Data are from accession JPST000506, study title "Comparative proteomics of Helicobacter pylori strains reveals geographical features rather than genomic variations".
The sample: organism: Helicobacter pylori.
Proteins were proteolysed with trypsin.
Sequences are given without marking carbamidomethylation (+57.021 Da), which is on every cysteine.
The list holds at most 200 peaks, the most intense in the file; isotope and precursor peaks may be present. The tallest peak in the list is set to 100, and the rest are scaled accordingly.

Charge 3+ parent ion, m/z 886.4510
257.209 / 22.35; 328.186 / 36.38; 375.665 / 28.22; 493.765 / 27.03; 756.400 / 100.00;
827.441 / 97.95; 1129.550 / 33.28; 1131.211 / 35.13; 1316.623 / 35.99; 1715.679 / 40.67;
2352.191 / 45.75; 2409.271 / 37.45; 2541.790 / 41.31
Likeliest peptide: VDIIYTHVGMTPDLFQASLNSHAK - low
Precursor neutral mass: 2656.331 Da
Labelled peaks: 756.40 (y7), 827.44 (y8), 328.19 (b3), 1129.55 (b10)